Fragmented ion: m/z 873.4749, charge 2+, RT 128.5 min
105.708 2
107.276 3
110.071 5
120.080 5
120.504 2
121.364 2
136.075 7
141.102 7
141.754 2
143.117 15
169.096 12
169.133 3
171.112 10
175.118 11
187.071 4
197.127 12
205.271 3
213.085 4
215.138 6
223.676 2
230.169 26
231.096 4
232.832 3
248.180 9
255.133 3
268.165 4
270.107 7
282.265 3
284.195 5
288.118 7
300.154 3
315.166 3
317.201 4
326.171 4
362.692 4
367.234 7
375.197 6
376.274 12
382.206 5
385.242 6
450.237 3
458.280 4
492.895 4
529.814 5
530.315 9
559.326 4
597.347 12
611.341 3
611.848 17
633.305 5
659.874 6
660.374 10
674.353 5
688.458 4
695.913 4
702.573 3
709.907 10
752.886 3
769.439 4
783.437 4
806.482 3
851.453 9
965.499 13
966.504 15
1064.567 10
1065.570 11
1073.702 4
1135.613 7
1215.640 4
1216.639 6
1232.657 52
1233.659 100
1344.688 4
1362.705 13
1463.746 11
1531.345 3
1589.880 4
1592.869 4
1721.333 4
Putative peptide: GLLTEPAVNSYLLAER
Conf.: high, 99%
PTMs: none; Formula: C78H128N20O25; Share of listed intensity explained: 31%; Bonds covered: 10 of 15; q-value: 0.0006; From protein: Protein-glutamine gamma-glutamyltransferase 2 (TGM2, A0ABI7XYT1); Residues: 654-669; Organism: Felis catus; Observed mass: 1744.935 Da
Assigned peaks: 136.075 is immonium Y | 143.117 is a2 | 171.112 is b2 | 175.118 is y1 | 268.165 is int. PAV | 284.195 is b3 | 367.234 is b4-H2O | 375.197 is y3 | 382.206 is int. PAVN | 385.242 is b4 | 611.341 is b6 | 851.453 is y7 | 965.499 is y8 | 966.504 is y8 isotope | 1064.567 is y9 | 1065.570 is y9 isotope | 1135.613 is y10 | 1215.640 is y11-NH3 | 1232.657 is y11

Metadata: organism=Felis catus. Sample details: material: kidney cortex. The protein sample was treated with trypsin for digestion. Instrument: Orbitrap Fusion Lumos.